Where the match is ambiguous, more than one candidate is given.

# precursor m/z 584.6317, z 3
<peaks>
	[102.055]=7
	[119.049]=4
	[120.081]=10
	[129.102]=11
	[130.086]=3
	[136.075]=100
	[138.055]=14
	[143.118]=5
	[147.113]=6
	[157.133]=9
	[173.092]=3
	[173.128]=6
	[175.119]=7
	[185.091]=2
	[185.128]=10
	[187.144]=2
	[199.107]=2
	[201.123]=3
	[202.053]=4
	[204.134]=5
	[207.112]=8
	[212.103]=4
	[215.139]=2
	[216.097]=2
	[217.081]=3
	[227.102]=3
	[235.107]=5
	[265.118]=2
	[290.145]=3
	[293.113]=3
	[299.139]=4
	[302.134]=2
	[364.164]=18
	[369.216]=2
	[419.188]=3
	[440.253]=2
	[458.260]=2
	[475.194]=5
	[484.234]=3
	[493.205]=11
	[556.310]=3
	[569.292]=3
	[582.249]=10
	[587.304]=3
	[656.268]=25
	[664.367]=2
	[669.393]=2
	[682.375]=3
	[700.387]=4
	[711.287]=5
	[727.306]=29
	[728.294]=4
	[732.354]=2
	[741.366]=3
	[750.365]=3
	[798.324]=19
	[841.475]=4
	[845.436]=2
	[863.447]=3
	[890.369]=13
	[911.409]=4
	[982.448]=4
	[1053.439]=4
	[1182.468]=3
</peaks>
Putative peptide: GLKEQITALSEYEDR
Assignment confidence: almost certain, 99%
Modified residues: none; Calculated monoisotopic mass: 1750.8737 Da; Bond coverage: 10 of 14; Source protein: Tr-type G domain-containing protein (AXG93_1040s1360, A0A176VGF7); Protein's organism: Marchantia polymorpha; Measured neutral mass: 1750.873 Da
Annotated peaks: Imm-Y at 136.08, y6 at 798.32, y4 at 582.25, y1 at 175.12, Imm-E at 102.06, y5 at 711.29, a2 at 143.12, y7 at 911.41, b8 at 841.48, y8 at 982.45, y2 at 290.15, b5 at 556.31, y3 at 419.19, b6 at 669.39

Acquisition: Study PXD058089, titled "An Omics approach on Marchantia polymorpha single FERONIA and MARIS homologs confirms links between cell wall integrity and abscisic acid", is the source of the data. Taxonomy: Marchantia polymorpha. Recorded for this sample: run type: fraction series; material: thallus with rhizoids; pooled conditions: Tak-1, Tak-2, Mpfer-1, Mpmri-1; extract: strong cation exchange fractionation; fraction: SCX fraction 8. Enzyme used for proteolysis: trypsin. MS instrument: Q Exactive Plus | fragmentation: HCD.